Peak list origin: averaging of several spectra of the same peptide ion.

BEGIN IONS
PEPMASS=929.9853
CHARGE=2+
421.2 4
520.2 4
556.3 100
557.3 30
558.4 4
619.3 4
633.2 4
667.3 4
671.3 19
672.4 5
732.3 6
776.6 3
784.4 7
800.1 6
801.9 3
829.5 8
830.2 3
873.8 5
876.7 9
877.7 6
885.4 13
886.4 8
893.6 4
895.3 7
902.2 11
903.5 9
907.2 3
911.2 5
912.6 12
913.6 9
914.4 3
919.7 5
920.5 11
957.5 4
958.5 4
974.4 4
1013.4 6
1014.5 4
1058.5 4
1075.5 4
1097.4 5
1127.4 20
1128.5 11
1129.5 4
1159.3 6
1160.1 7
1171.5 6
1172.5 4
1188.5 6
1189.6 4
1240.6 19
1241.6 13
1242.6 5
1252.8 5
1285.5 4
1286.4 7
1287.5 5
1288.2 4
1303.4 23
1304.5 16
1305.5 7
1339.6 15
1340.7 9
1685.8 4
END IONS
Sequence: FC[Carbamidomethyl]LVVLNQTLDPHFR
Posterior probability: 99%
Theoretical neutral mass: 1857.9560 Da
Share of listed intensity explained: 60%
Order taken from the database: F1-C2, P12-R15
Ion assignments: 556.3 is y4; 671.3 is y5; 784.4 is y6; 885.4 is y7; 1013.4 is y8; 1127.4 is y9; 1240.6 is y10; 1339.6 is y11; 776.6 is y13++; 421.2 is b3; 520.2 is b4; 619.3 is b5; 732.3 is b6; 974.4 is b8; 1075.5 is b9; 1188.5 is b10; 829.5 is b7-NH3; 957.5 is b8-NH3; 1058.5 is b9-NH3; 1171.5 is b10-NH3; 557.3 is y4 M+1; 672.4 is y5 M+1; 886.4 is y7 M+1; 1014.5 is y8 M+1; 1128.5 is y9 M+1; 1172.5 is b10-NH3 M+1; 1189.6 is b10 M+1; 1241.6 is y10 M+1; 1340.7 is y11 M+1

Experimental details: The sample is from Rattus norvegicus. The fragmentation method was CID. Low-resolution MS/MS; allow 0.5 m/z on fragment masses.